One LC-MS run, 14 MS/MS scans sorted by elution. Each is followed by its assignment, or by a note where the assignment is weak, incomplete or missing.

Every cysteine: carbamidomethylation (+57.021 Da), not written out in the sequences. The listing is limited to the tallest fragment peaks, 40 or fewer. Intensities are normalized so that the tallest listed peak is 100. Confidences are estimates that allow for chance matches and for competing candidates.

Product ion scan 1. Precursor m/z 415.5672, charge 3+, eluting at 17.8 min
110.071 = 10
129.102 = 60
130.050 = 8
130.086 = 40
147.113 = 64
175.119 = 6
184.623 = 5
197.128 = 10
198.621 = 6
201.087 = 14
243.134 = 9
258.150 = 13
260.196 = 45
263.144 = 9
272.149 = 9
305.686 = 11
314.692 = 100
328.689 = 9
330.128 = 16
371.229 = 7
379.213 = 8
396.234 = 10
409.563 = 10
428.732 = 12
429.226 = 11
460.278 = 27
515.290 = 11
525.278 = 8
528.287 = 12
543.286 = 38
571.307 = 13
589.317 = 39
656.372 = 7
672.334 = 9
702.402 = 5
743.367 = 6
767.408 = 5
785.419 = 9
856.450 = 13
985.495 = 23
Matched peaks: {"147.113": "y1 +K", "260.196": "y2 +I", "460.278": "y4 +AE", "589.317": "y5 +E", "702.402": "y6 +I", "543.286": "b4", "272.149": "b4^2", "656.372": "b5 +I", "328.689": "b5^2", "785.419": "b6 +E", "856.450": "b7 +A", "428.732": "b7^2", "985.495": "b8 +E", "129.102": "y1-H2O", "130.086": "y1-NH3", "371.229": "y3-H2O", "571.307": "y5-H2O", "396.234": "b3-H2O", "198.621": "b3-H2O^2", "525.278": "b4-H2O", "263.144": "b4-H2O^2", "767.408": "b6-H2O", "515.290": "a4", "409.563": "prec-H2O^3", "201.087": "internal EA", "243.134": "internal EI", "330.128": "internal EAE"}
Rank 1: RKEEIEAEIK
Posterior probability: 90%
Other possibilities: none in contention

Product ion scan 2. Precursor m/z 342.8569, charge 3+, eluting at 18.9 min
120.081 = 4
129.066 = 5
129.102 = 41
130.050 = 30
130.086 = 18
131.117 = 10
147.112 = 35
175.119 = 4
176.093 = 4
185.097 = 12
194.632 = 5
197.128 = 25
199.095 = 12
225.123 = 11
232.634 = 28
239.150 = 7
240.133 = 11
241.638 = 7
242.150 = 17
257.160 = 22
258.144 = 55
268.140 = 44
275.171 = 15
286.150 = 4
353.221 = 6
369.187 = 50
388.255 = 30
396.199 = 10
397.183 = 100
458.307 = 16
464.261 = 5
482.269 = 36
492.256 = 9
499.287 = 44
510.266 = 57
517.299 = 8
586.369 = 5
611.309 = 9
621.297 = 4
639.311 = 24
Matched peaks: {"147.112": "y1 +K", "275.171": "y2 +Q", "388.255": "y3 +L", "194.632": "y3^2", "517.299": "y4 +E", "286.150": "b2 +ER", "397.183": "b3 +E[Dehydrated]", "199.095": "b3^2", "510.266": "b4 +L", "639.311": "b5 +E", "129.102": "y1-H2O", "130.086": "y1-NH3", "257.160": "y2-H2O", "258.144": "y2-NH3", "499.287": "y4-H2O", "268.140": "b2-H2O", "492.256": "b4-H2O", "621.297": "b5-H2O", "369.187": "a3", "482.269": "a4", "197.128": "internal E[Dehydrated]L-CO", "225.123": "internal E[Dehydrated]L", "242.150": "internal LQ"}
Rank 1: ERE[Dehydrated]LELQK
Posterior probability: 60%
Other possibilities: E[Dehydrated]RELELQK [30%]
The site of the modification is ambiguous.

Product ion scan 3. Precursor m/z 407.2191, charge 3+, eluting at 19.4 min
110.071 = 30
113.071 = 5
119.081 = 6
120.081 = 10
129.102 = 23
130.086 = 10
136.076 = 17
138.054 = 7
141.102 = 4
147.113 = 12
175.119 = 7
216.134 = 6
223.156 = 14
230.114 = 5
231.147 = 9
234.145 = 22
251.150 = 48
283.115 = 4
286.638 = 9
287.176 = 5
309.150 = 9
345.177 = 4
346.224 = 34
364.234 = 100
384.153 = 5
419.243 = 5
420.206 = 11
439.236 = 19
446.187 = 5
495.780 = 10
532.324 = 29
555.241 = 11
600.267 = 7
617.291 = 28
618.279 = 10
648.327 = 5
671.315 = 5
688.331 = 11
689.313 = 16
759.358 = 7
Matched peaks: {"147.113": "y1 +K", "234.145": "y2 +S", "420.206": "y4 +GE", "617.291": "y6 +NT[Dehydrated]", "309.150": "y6^2", "688.331": "y7 +A", "759.358": "y8 +A", "251.150": "b2 +HL", "364.234": "b3 +I", "231.147": "b4^2 +P", "532.324": "b5 +A", "129.102": "y1-H2O", "130.086": "y1-NH3", "216.134": "y2-H2O", "345.177": "y3-H2O", "600.267": "y6-NH3", "346.224": "b3-H2O", "223.156": "a2", "384.153": "internal NT[Dehydrated]GE", "110.071": "imm. H"}
Rank 1: HLIPAANT[Dehydrated]GESK
Posterior probability: 85%
Other possibilities: none in contention

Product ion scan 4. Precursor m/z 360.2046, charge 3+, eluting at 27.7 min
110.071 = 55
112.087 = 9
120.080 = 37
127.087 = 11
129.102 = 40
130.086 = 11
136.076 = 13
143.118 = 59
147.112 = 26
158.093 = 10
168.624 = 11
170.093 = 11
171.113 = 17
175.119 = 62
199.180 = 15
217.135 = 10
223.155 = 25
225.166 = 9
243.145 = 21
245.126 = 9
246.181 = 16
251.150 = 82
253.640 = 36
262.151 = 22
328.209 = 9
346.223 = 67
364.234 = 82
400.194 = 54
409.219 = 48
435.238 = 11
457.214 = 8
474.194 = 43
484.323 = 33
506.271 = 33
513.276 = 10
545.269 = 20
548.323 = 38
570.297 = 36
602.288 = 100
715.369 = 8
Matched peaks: {"175.119": "y1 +R", "545.269": "y5", "602.288": "y6 +G", "715.369": "y7 +I", "251.150": "b2 +HL", "364.234": "b3 +I", "158.093": "y1-NH3", "346.223": "b3-H2O", "223.155": "a2", "143.118": "internal IG-CO", "171.113": "internal IG", "110.071": "imm. H", "112.087": "imm. R-NH3"}
Rank 1: HLIIGVS[Dehydrated]SDR
Posterior probability: 60%
Other possibilities: HLLIGVS[Dehydrated]SDR [10%]; HLLIGVSS[Dehydrated]DR [10%]; HLLIGVSSD[Dehydrated]R [10%]

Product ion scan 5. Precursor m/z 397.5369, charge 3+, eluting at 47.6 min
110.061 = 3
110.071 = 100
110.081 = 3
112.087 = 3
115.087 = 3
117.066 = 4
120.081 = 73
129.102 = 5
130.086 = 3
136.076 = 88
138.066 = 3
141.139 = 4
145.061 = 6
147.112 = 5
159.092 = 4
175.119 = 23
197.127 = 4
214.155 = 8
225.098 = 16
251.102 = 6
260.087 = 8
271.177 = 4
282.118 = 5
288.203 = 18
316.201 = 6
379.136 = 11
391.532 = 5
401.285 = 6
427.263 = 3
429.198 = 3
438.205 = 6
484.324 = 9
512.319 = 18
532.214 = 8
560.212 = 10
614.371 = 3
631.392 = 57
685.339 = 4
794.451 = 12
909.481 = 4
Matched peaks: {"175.119": "y1 +R", "288.203": "y2 +L", "401.285": "y3 +L", "484.324": "y4 +T[Dehydrated]", "631.392": "y5 +F", "316.201": "y5^2", "794.451": "y6 +Y", "909.481": "y7 +D", "225.098": "b2 +HS", "282.118": "b3 +G", "560.212": "b5 +DY", "271.177": "y2-NH3", "614.371": "y5-NH3", "379.136": "b4-H2O", "532.214": "a5", "391.532": "prec-H2O^3", "117.066": "internal SG-CO", "145.061": "internal SG", "197.127": "internal T[Dehydrated]L", "260.087": "internal SGD", "110.071": "imm. H", "112.087": "imm. R-NH3", "120.081": "imm. F", "136.076": "imm. Y"}
Rank 1: HSGDYFT[Dehydrated]LLR
Posterior probability: 90%
Other possibilities: none in contention

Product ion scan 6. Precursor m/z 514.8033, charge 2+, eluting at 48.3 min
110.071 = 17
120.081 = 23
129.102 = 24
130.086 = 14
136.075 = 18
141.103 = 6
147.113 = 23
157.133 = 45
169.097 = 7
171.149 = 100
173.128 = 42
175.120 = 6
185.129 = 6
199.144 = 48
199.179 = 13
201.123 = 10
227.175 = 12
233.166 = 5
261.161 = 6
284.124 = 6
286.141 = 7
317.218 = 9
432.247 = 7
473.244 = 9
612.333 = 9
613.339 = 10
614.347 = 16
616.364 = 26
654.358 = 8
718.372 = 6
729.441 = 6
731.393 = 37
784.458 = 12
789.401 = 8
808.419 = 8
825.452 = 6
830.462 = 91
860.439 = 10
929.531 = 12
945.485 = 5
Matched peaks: {"147.113": "y1 +K", "317.218": "y3 +GL", "432.247": "y4 +S[Formyl]", "616.364": "y6 +AL", "731.393": "y7 +D", "830.462": "y8 +V", "929.531": "y9 +V", "199.144": "b2 +VV", "129.102": "y1-H2O", "130.086": "y1-NH3", "171.149": "a2", "157.133": "internal AL-CO", "185.129": "internal AL", "286.141": "internal VDA"}
Rank 1: VVVDALS[Formyl]GLK
Posterior probability: 90%
Other possibilities: none in contention

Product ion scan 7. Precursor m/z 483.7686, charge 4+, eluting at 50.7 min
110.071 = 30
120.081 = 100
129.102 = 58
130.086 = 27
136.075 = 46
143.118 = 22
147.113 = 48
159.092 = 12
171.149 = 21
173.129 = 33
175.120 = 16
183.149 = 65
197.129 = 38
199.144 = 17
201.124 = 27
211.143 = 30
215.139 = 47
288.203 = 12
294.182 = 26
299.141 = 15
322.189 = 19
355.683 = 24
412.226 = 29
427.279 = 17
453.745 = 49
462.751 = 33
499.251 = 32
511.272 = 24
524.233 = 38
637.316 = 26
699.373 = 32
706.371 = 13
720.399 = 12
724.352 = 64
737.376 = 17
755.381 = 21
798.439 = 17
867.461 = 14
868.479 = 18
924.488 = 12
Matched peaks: {"147.113": "y1 +K", "499.251": "y5", "699.373": "y7 +SL", "798.439": "y8 +V", "299.141": "b5^2", "355.683": "b6^2 +I", "412.226": "b7^2 +L", "924.488": "b8 +T", "462.751": "b8^2", "511.272": "b9^2 +P", "129.102": "y1-H2O", "130.086": "y1-NH3", "453.745": "b8-H2O^2", "110.071": "imm. H"}
Rank 1: RESHSILTPLVSLDT[Dehydrated]PGK
Posterior probability: 60%
Other possibilities: RESHSILTPLVSLD[Dehydrated]TPGK [20%]; RESHSILTPLVS[Dehydrated]LDTPGK [5%]
The site of the modification is ambiguous.

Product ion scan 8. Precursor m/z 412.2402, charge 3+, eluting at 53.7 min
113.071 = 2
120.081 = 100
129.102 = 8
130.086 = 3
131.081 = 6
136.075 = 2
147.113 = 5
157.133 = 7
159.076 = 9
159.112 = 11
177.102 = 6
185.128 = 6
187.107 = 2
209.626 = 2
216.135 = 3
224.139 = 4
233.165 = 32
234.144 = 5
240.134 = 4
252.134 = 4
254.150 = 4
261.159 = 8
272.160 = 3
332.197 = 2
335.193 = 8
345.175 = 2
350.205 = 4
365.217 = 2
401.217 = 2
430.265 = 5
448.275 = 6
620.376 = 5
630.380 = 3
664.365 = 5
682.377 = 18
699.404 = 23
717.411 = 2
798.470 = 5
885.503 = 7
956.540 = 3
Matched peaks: {"147.113": "y1 +K", "234.144": "y2 +S", "335.193": "y3 +T", "448.275": "y4 +L", "630.380": "y6 +T[Dehydrated]V", "717.411": "y7 +S", "261.159": "b2 +FL", "332.197": "b3 +A", "129.102": "y1-H2O", "130.086": "y1-NH3", "216.135": "y2-H2O", "430.265": "y4-H2O", "699.404": "y7-H2O", "350.205": "y7-H2O^2", "798.470": "y8-H2O", "885.503": "y9-H2O", "956.540": "y10-H2O", "401.217": "b4-H2O", "233.165": "a2", "131.081": "internal AS-CO", "157.133": "internal LA-CO", "159.076": "internal AS", "159.112": "internal SV-CO", "185.128": "internal LA", "187.107": "internal SV", "254.150": "internal LAS-H2O", "272.160": "internal LAS", "345.175": "internal ASVS", "120.081": "imm. F"}
Rank 1: FLASVST[Dehydrated]VLTSK
Posterior probability: 40%
Other possibilities: FIASVST[Dehydrated]VLTSK [40%]; FLASVS[Dehydrated]TVLTSK [5%]

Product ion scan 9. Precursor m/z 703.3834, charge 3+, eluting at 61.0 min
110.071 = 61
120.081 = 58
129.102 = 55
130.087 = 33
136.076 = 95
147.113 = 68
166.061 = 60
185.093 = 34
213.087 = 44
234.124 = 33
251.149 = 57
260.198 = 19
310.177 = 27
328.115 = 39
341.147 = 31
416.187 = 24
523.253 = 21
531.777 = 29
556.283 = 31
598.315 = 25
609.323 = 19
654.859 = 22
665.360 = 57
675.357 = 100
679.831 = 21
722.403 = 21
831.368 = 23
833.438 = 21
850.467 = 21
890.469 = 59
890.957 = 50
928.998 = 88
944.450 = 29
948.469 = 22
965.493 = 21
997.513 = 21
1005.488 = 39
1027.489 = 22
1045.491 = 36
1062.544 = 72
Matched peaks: {"147.113": "y1 +K", "260.198": "y2 +L", "928.998": "y16^2", "997.513": "y17^2 +H", "251.149": "b2 +IH", "598.315": "b11^2", "654.859": "b12^2 +L", "129.102": "y1-H2O", "130.087": "y1-NH3", "310.177": "y5-NH3^2", "110.071": "imm. H", "120.081": "imm. F", "136.076": "imm. Y"}
Rank 1: IHGFSPTRDAILYYVNLK with an M+1 precursor
Posterior probability: 90%
Other possibilities: none in contention

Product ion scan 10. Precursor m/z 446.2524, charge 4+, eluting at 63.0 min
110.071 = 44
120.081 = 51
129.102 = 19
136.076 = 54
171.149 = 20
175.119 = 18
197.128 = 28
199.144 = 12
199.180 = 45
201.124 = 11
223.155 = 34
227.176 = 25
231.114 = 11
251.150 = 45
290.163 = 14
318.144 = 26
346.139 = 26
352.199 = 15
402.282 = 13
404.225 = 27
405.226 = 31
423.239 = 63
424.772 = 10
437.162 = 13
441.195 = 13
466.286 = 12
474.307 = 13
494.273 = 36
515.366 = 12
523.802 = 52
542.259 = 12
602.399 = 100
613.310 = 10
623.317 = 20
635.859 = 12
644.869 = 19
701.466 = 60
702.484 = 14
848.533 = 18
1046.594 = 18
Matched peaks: {"402.282": "y3 +VRK", "515.366": "y4 +L", "602.399": "y5 +S", "701.466": "y6 +V", "848.533": "y7 +F", "424.772": "y7^2", "466.286": "y8^2 +T[Dehydrated]", "1046.594": "y9 +D", "523.802": "y9^2", "644.869": "y11^2 +EI", "251.150": "b2 +HI", "352.199": "b3 +T", "423.239": "b4 +A", "494.273": "b5 +A", "623.317": "b6 +E", "129.102": "y1-H2O", "635.859": "y11-H2O^2", "405.226": "b4-H2O", "223.155": "a2", "201.124": "internal SL", "231.114": "internal T[Dehydrated]F", "346.139": "internal DT[Dehydrated]F", "441.195": "internal EIDT[Dehydrated]", "110.071": "imm. H", "120.081": "imm. F"}
Rank 1: HITAAEIDT[Dehydrated]FVSLVRK
Posterior probability: 85%
Other possibilities: none in contention

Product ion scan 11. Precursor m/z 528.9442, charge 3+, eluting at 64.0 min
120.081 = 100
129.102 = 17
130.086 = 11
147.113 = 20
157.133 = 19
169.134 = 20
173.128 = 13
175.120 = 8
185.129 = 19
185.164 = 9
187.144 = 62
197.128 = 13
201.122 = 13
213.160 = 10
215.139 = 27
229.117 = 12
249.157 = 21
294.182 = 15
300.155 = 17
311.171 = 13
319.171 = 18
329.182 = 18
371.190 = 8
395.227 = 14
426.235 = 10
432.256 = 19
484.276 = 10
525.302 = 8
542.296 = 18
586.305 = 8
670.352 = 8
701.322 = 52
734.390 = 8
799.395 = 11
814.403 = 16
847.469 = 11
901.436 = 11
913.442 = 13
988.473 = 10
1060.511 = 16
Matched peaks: {"175.120": "y1 +R", "319.171": "y3 +SG", "432.256": "y4 +L", "586.305": "y6 +GD[Dehydrated]", "701.322": "y7 +D", "814.403": "y8 +L", "901.436": "y9 +S", "988.473": "y10 +S", "185.129": "b2 +LA", "484.276": "b5 +VEA", "395.227": "b4-H2O", "157.133": "a2", "300.155": "internal AVE", "371.190": "internal AVEA"}
Rank 1: LAVEALSSLDGD[Dehydrated]LSGR
Posterior probability: 75%
Other possibilities: LAVEALSSLD[Dehydrated]GDLSGR [10%]
The site of the modification is ambiguous.
Probably co-isolated: TLNPVFNEQFTFK, charge 3, m/z 528.94; its peaks: y1 147.113, b2 215.139, y2 294.182, b3 329.182, b4 426.235, b5 525.302, y4 542.296, y5 670.352, y6 799.395, y7 913.442, y8 1060.511

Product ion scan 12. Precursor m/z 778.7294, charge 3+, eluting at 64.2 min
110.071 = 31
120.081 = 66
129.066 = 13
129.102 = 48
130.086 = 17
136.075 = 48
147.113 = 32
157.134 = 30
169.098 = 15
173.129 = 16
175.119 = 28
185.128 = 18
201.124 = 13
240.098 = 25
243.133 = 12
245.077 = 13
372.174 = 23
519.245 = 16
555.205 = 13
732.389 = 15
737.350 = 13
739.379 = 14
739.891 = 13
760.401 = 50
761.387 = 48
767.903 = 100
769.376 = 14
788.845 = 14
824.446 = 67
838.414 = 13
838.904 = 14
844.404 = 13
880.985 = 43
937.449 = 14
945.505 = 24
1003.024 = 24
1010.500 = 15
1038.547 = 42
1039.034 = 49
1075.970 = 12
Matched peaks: {"175.119": "y1 +R", "519.245": "y4 +ESQ", "767.903": "y14^2", "824.446": "y15^2 +L", "880.985": "y16^2 +L", "945.505": "y17^2 +E", "1003.024": "y18^2 +D", "1038.547": "y19^2 +A", "240.098": "b2-H2O", "555.205": "b5-H2O", "129.066": "internal GA", "243.133": "internal EL", "245.077": "internal DE", "136.075": "imm. Y"}
Rank 1: EQADELLGGVEGAYILRESQR with an M+1 precursor
Posterior probability: 90%
Other possibilities: none in contention

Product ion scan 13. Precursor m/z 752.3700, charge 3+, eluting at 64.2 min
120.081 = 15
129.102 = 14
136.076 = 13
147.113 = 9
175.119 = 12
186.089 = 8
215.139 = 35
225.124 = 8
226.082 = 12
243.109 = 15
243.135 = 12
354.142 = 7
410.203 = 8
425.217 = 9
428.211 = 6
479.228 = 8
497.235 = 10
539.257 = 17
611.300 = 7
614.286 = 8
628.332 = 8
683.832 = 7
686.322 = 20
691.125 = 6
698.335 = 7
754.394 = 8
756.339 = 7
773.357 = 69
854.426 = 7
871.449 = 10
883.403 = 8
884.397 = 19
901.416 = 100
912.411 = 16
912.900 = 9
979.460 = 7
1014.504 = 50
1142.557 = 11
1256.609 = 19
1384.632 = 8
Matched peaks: {"175.119": "y1 +R", "425.217": "y3 +SY", "539.257": "y4 +N", "686.322": "y5 +F", "773.357": "y6 +S", "901.416": "y7 +Q", "1014.504": "y8 +L", "1142.557": "y9 +Q", "1256.609": "y10 +N", "243.135": "b2 +Q[Deamidated]L", "428.211": "b4 +AN", "628.332": "b6 +SL", "871.449": "b9 +SGV", "756.339": "y6-NH3", "883.403": "y7-H2O", "884.397": "y7-NH3", "683.832": "y11-H2O^2", "225.124": "b2-H2O", "410.203": "b4-H2O", "497.235": "b5-H2O", "611.300": "b6-NH3", "698.335": "b7-NH3", "854.426": "b9-NH3", "215.139": "a2", "186.089": "internal AN", "243.109": "internal QN", "120.081": "imm. F", "136.076": "imm. Y"}
Rank 1: Q[Deamidated]LANSLSGVQNQLQSFNSYR
Posterior probability: 50%
Other possibilities: QLAN[Deamidated]SLSGVQNQLQSFNSYR [45%]
The site of the modification is ambiguous.

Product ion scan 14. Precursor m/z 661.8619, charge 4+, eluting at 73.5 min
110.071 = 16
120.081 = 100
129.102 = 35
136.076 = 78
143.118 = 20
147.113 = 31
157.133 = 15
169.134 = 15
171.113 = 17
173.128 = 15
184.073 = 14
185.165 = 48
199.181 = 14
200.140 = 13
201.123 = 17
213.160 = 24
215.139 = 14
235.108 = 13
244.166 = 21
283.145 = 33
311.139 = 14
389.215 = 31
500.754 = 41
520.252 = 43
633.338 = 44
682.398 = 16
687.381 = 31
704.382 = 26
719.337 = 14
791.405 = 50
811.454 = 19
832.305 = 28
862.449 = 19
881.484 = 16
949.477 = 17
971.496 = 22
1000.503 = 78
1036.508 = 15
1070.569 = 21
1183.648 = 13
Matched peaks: {"719.337": "y5", "1000.503": "y8 +PLA", "500.754": "y8^2", "213.160": "b2 +VI", "971.496": "b8", "1070.569": "b9 +V", "1183.648": "b10 +L", "185.165": "a2", "110.071": "imm. H", "120.081": "imm. F"}
Rank 1: VIFPRQDDVLISFLPLAHMFER with an M+1 precursor
Posterior probability: 90%
Other possibilities: none in contention

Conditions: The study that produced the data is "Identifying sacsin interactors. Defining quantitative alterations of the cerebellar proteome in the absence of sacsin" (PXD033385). The study covers Homo sapiens and Mus musculus. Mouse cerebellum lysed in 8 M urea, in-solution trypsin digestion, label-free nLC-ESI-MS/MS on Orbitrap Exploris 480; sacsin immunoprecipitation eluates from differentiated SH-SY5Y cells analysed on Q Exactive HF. Conditions of this sample: strain: C57BL/6; material: cerebellum; genotype: Sacs knockout; extract: whole tissue lysate (8 M urea); method: Orbitrap Exploris 480. Digestion was done with trypsin. The spectra were recorded with HCD fragmentation.